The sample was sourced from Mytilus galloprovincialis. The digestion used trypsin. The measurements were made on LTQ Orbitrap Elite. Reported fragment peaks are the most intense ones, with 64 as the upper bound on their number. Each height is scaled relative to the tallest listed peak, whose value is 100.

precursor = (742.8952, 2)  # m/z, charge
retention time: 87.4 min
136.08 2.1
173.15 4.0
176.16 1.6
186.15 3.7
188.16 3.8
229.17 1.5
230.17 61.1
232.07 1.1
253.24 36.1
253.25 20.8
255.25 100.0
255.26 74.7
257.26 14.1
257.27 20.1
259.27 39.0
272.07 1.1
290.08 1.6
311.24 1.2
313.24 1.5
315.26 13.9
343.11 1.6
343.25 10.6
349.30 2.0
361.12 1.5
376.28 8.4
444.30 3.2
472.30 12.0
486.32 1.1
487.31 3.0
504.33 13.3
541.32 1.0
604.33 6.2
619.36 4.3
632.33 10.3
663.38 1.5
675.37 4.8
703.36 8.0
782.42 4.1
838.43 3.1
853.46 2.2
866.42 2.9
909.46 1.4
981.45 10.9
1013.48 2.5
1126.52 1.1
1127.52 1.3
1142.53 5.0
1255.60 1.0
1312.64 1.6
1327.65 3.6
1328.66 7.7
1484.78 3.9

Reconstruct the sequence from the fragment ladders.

Precursor m/z = 742.8952, charge = 2+, neutral mass = 1483.776 Da.

y-ion ladder, read starting at the C-terminus, from H2O plus a proton (19.018):
y1 376.28: +357.26 = K(+229.16)
y2 504.33: +128.05 = Q
y3 619.36: +115.03 = D
y4 782.42: +163.06 = Y
y5 853.46: +71.04 = A
y6 1013.48: +160.02 = C(+57.02)
y7 1142.53: +129.05 = E
MH+ exceeds the last y ion by 342.25, corresponding to L/I with the terminal +229.16

With a proton (1.007) as the starting point, the b ladder from the N-terminus reads:
b1 343.25: +342.24 = L/I with the terminal +229.16
b2 472.30: +129.05 = E
b3 632.33: +160.03 = C(+57.02)
b4 703.36: +71.03 = A
b5 866.42: +163.06 = Y
b6 981.45: +115.03 = D
Step from the final b ion to the whole peptide (MH+ - H2O): 485.32 = a gap (could be K(+229.16) + Q, in either order)

Peptide: [+229.1629]-IEC[+57.0215]AYDQK[+229.1629] | calculated mass: 1483.775 Da. Caveat: nothing in these steps tells L from I.

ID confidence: 0.99
Labelled peaks:
| m/z | ion |
|---|---|
| 230.17 | whole tag |
| 315.26 | a1 |
| 504.33 | y2 |
| 472.30 | b2 |
| 981.45 | b6 |
| 343.25 | b1 |
| 632.33 | b3 |
| 376.28 | y1 |
| 703.36 | b4 |
| 604.33 | a3 |
| 1142.53 | y7 |
| 675.37 | a4 |
| 619.36 | y3 |
| 782.42 | y4 |
| 1484.78 | precursor |
| 444.30 | a2 |
| 838.43 | a5 |
| 487.31 | y2-17 |
| 866.42 | b5 |
| 1013.48 | y6 |
| 853.46 | y5 |
| 136.08 | imm. Y |
| 343.11 | int EC[+57.0215]A-18 |
| 361.12 | int EC[+57.0215]A |
| 486.32 | y2-18 |